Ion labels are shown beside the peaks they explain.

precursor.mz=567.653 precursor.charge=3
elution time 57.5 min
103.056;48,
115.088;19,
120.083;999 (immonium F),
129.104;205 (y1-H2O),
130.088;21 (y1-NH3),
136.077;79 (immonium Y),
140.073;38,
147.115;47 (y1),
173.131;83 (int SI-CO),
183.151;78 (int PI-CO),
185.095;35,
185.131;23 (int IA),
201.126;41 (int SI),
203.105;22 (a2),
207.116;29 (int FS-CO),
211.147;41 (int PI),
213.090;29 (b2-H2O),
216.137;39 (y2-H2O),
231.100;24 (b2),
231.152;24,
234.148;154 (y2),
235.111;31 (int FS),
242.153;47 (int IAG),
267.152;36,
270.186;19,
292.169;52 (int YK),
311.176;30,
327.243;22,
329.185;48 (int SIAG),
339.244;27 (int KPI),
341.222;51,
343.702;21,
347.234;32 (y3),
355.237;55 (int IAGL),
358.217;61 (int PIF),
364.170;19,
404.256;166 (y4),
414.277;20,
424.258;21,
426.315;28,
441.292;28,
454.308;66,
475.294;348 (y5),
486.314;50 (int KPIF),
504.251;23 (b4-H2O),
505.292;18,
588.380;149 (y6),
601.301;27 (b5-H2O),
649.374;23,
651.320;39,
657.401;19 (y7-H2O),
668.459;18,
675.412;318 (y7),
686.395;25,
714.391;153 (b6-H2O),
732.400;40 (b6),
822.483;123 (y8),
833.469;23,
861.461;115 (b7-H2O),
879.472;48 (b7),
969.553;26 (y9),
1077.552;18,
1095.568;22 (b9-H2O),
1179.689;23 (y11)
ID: ETYKPIFFSIAGLSK (secure, 99%)
PTMs: none
Molecular formula: C82H125N17O22
Calculated mass: 1699.9185 Da
Bond coverage: 11 of 14
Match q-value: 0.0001

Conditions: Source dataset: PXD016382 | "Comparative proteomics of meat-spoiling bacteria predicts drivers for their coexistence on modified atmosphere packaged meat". The sample: material: bacterial cells; medium: meat simulation medium; time: exponential growth phase. Peptides were produced with trypsin as the protease. Precursors were fragmented using HCD; instrument: Q Exactive HF-X.